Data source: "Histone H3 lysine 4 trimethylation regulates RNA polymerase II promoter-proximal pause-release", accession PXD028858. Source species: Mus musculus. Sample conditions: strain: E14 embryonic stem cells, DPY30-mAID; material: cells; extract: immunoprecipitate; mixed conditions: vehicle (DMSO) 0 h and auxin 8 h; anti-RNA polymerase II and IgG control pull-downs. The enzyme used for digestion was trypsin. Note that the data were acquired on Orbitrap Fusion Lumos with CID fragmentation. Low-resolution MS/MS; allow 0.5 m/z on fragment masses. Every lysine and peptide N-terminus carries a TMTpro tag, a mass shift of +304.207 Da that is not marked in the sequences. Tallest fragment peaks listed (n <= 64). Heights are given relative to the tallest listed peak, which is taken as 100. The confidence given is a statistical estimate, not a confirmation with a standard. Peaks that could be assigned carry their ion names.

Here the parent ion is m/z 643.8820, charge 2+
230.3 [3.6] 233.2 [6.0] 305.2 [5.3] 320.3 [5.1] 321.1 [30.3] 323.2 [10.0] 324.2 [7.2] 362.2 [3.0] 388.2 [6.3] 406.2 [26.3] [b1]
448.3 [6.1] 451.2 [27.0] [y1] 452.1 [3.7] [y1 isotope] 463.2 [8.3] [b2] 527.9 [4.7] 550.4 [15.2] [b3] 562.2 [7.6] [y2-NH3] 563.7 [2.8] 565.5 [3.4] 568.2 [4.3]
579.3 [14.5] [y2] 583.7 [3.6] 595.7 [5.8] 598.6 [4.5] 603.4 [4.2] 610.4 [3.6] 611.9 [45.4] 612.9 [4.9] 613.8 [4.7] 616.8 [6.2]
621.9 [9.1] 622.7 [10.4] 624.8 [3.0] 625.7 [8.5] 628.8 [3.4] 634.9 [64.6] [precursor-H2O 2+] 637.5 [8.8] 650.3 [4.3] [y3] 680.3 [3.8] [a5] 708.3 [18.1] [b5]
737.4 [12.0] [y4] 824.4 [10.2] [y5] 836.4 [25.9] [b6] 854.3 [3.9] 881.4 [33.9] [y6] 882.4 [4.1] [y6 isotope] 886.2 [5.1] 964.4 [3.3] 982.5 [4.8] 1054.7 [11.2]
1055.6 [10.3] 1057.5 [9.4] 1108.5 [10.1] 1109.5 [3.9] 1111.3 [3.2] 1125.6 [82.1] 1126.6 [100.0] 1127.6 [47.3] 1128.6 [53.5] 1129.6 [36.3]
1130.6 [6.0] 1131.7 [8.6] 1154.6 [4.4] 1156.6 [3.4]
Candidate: TGSSAQK (99%)
Theoretical neutral mass: 1285.7487 Da
Precursor mass error: +0.6 ppm
Share of listed intensity explained: 31%
Bond coverage: 6 of 6